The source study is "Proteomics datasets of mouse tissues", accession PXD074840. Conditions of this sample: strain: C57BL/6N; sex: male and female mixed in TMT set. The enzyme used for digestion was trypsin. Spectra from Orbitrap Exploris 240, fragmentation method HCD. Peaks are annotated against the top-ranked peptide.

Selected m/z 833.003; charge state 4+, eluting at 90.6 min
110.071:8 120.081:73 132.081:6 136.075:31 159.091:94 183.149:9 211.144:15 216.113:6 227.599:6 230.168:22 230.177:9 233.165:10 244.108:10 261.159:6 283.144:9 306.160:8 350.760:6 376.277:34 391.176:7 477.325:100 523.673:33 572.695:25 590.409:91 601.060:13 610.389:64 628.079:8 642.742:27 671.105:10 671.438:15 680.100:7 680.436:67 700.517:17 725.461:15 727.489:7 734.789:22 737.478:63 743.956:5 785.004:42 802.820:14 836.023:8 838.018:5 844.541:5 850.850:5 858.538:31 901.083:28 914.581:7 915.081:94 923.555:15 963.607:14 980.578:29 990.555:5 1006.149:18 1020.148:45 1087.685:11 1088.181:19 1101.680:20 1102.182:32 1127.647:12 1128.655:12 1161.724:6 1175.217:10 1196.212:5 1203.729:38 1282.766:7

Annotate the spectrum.
* 120.081 = imm F
* 136.075 = imm Y
* 159.091 = imm W
* 183.149 = internal-LP-CO
* 211.144 = internal-LP
* 216.113 = internal-GW-CO
* 230.168 = intact tag
* 233.165 = internal-FL-CO
* 244.108 = internal-GW
* 261.159 = internal-FL
* 350.760 = b2²⁺
* 376.277 = y1
* 391.176 = internal-FGW
* 477.325 = y2
* 523.673 = b8³⁺
* 572.695 = b9³⁺
* 590.409 = y3
* 610.389 = b10³⁺
* 642.742 = b11³⁺
* 680.436 = b12³⁺
* 700.517 = b2
* 727.489 = b7²⁺
* 734.789 = b13³⁺
* 737.478 = y4
* 785.004 = b8²⁺
* 802.820 = b15³⁺
* 858.538 = b9²⁺
* 915.081 = b10²⁺
* 923.555 = y5
* 963.607 = b11²⁺
* 980.578 = y6
* 1020.148 = b12²⁺
* 1101.680 = b13²⁺
* 1102.182 = b13²⁺ 13C
* 1127.647 = y7
* 1128.655 = y7 13C
* 1175.217 = b14²⁺
* 1203.729 = b15²⁺

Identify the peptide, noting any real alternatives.
[+229.1629]-LK[+229.1629]PGLEK[+229.1629]DFLPLYFGWFLTK[+229.1629]
Assignment confidence: high

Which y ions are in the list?
y1, y2, y3, y4, y5, y6 and y7.